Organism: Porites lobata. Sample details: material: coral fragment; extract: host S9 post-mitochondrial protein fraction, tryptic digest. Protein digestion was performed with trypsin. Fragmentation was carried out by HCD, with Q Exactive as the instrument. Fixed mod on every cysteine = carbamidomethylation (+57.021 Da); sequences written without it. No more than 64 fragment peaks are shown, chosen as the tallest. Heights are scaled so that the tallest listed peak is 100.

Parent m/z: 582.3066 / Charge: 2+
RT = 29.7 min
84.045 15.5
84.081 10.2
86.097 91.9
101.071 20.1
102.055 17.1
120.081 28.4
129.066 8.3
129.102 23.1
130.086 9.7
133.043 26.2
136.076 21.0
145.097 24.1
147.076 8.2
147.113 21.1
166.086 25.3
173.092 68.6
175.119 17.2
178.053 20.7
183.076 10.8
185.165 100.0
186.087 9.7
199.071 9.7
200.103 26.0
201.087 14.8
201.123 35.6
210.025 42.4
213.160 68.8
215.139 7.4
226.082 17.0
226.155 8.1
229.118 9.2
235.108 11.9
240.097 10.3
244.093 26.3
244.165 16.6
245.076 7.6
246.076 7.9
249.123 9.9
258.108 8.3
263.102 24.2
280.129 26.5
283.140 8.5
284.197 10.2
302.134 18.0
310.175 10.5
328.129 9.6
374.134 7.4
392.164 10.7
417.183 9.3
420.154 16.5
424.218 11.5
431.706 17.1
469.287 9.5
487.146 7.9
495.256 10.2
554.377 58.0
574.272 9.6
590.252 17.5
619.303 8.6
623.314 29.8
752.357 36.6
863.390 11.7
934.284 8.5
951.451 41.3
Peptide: VLAQEGAANYK (prob. 99%)
Calculated mass: 1162.5982 Da
Error: +0.4 ppm
Species: Porites lobata
Precursor neutral mass: 1162.599 Da
Residues whose order the peaks leave open: V1-L2, G6-A7
Annotation: a(2) = 185.17; imm L/I = 86.10; b(2) = 213.16; y(9) = 951.45; y(7) = 752.36; y(6) = 623.31; int(GAA) = 200.10; y(1)-H2O = 129.10; y(1) = 147.11; imm Y = 136.08; imm Q = 101.07; imm E = 102.06; y(8)-H2O^2 = 431.71; imm E-H2O = 84.05; y(8)-NH3 = 863.39; y(3) = 424.22; y(2) = 310.18; int(EGA-H2O) = 240.10; imm K-NH3 = 84.08; y(4) = 495.26; b(3) = 284.20; y(1)-NH3 = 130.09; int(EGA) = 258.11